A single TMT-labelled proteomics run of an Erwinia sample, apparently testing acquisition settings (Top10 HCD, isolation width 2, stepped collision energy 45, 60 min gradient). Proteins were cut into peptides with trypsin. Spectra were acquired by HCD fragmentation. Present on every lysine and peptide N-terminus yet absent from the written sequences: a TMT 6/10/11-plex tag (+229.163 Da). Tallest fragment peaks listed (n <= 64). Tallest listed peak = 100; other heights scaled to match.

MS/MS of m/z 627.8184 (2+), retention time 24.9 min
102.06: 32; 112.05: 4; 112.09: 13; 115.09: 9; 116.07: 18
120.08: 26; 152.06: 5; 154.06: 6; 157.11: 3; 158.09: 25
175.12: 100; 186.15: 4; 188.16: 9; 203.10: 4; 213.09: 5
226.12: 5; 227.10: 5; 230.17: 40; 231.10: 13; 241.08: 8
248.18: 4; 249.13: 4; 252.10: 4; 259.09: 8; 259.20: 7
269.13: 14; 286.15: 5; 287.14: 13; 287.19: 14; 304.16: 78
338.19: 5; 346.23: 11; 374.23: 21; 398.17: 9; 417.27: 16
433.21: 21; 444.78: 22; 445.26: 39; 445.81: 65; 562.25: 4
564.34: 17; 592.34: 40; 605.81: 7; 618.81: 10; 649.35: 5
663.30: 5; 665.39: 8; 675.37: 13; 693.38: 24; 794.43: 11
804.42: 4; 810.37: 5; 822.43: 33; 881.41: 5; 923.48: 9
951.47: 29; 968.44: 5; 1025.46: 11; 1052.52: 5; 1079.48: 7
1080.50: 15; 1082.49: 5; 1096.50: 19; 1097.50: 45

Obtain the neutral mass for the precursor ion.
The m/z less the proton mass (1.00728), all multiplied by 2, is 1253.622 Da.

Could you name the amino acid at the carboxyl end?
Arginine, i.e. R.

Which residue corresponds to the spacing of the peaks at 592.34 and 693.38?
They sit 101.04 apart, and that matches threonine (T) (residue mass 101.05).

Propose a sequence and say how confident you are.
GSAFTEEER
How sure: confident

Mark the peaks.
E immonium (102.06), R-NH3 immonium (112.09), F immonium (120.08), y1-H2O (157.11), y1-NH3 (158.09), y1 (175.12), int. TE-CO (203.10), int. TE-H2O (213.09), whole tag (230.17), int. TE (231.10), int. EE-H2O (241.08), int. FT (249.13), int. EE (259.09), a1 (259.20), y2-H2O (286.15), y2-NH3 (287.14), b1 (287.19), y2 (304.16), a2 (346.23), b2 (374.23), a3 (417.27), y3 (433.21), b3 (445.26), y4 (562.25), a4 (564.34), b4 (592.34), parent-H2O++ (618.81), y5 (663.30), a5 (665.39), b5-H2O (675.37), b5 (693.38), a6 (794.43), b6-H2O (804.42), y6 (810.37), b6 (822.43), y7 (881.41), a7 (923.48), b7 (951.47), y8 (968.44)

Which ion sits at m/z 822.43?
m/z 822.43 is due to b6, that is, the first 6 residues (GSAFTE), charge 1+.

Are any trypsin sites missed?
No site was missed.

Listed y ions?
y1, y2, y3, y4, y5, y6, y7 and y8.

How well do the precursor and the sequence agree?
Calculation gives m/z 627.8118, hence an error of +10.5 ppm.